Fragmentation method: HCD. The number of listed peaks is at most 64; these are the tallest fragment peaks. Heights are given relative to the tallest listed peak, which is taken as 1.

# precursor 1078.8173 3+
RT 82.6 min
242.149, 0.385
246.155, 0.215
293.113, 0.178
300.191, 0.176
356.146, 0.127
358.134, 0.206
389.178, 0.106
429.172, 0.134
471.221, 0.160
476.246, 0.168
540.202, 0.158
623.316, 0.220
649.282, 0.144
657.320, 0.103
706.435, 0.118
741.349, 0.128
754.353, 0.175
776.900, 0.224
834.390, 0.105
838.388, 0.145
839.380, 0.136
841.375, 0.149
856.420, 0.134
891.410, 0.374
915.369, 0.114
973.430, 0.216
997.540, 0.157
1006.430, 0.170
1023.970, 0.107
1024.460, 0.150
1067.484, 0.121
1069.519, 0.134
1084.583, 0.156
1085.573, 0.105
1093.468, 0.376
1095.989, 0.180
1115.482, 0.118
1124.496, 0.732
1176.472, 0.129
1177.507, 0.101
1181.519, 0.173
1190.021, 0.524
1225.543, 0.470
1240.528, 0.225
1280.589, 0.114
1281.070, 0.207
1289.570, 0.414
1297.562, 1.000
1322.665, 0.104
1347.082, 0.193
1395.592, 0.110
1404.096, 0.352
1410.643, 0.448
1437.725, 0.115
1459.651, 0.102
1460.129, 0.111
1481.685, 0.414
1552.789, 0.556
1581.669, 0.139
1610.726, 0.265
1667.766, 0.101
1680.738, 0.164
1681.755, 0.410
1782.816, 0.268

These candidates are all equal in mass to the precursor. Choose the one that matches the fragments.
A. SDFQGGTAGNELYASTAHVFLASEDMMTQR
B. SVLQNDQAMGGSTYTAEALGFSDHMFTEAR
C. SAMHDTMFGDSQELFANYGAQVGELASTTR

B fits best. b and y ions matched: 2 for A, 30 for B and 0 for C.

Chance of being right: 99%
What each peak is: 246.155: y2, 476.246: y4, 623.316: y5, 754.353: y6, 891.410: y7, 1006.430: y8, 1093.468: y9, 1240.528: y10, 1297.562: y11, 649.282: y11++, 1410.643: y12, 1481.685: y13, 741.349: y13++, 1610.726: y14, 1681.755: y15, 841.375: y15++, 1782.816: y16, 973.430: y17++, 1023.970: y18++, 1067.484: y19++, 1095.989: y20++, 1124.496: y21++, 1190.021: y22++, 1225.543: y23++, 1347.082: y25++, 1404.096: y26++, 300.191: b3, 657.320: b6, 856.420: b8, 1289.570: b13, 1115.482: y21-H2O++, 1181.519: y22-NH3++, 1281.070: y24-NH3++, 1395.592: y26-NH3++, 839.380: b8-NH3, 242.149: LQ internal, 358.134: QND internal, 429.172: NDQA internal, 471.221: LQND internal